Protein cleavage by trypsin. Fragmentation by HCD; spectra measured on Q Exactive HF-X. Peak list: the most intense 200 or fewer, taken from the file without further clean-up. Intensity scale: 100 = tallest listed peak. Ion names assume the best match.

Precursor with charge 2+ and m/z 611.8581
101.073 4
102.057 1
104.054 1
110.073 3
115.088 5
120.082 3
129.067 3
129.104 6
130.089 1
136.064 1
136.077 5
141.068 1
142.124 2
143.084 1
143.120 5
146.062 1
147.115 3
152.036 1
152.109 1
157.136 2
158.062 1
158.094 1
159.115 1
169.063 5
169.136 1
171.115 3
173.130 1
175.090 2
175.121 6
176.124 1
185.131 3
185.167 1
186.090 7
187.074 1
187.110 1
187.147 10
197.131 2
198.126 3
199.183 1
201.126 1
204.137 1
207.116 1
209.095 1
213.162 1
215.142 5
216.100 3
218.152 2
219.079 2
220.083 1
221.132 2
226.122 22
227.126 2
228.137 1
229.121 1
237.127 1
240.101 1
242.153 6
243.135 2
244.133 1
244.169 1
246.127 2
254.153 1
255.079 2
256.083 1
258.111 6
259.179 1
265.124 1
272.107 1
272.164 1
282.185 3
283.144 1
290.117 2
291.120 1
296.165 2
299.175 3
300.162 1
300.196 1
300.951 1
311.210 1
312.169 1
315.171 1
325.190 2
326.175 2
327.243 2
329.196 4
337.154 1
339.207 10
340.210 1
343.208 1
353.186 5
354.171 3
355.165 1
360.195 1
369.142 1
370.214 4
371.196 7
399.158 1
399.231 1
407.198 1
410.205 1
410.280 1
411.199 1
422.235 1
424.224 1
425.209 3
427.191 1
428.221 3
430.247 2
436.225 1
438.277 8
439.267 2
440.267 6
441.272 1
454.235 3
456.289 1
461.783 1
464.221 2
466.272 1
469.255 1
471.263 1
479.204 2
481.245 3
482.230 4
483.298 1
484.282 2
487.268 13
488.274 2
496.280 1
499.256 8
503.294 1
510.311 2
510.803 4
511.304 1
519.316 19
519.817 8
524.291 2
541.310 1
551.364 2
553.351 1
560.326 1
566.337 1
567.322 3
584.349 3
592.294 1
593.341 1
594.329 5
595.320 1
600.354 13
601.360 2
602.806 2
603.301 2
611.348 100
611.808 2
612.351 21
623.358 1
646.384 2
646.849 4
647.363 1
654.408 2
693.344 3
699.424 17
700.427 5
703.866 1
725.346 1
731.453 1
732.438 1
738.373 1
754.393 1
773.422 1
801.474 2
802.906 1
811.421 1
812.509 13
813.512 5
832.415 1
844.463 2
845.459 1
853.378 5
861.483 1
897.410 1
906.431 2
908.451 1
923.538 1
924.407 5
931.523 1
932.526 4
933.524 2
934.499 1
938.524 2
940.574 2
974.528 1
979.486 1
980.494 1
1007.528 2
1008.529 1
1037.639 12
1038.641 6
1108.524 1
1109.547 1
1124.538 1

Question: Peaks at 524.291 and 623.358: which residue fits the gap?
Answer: The residue mass of valine (V) is 99.068, which matches the gap of 99.067.

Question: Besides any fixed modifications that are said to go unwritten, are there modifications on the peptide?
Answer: The answer is no.

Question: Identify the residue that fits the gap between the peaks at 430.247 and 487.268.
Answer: Observed difference: 57.021. Matching residue: glycine (G). Residue mass: 57.021.

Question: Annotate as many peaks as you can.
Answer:
101.073,Q immonium
158.094,a2
169.063,b2-NH3
175.121,y1
176.124,y1+i
186.090,b2
254.153,internal-IGT-H2O
272.164,internal-IGT
283.144,b3
312.169,y3-NH3
329.196,y3
339.207,internal-PQI
340.210,internal-PQI+i
430.247,y4
438.277,internal-PQIV
461.783,y9-H2O^2
469.255,y5-H2O
487.268,y5
488.274,y5+i
510.311,y10-H2O^2
510.803,y10-NH3^2
511.304,y10-NH3^2+i
519.316,y10^2
519.817,y10^2+i
524.291,b5
551.364,internal-PQIVI
600.354,y6
601.360,y6+i
623.358,b6
699.424,y7
700.427,y7+i
812.509,y8
813.512,y8+i
923.538,y9-NH3
940.574,y9

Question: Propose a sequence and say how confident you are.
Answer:
1. GQPQIVIGTPGR	confident, 99%

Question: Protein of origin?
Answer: DEAD-box ATP-dependent RNA helicase CshB (cshB, A0AB35FYJ9, Leuconostoc gelidum), residues 126 to 137.

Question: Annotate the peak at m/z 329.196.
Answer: m/z 329.196 is assigned as y3, that is, the last 3 residues (PGR), charge 1+.

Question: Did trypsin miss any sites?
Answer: No, none.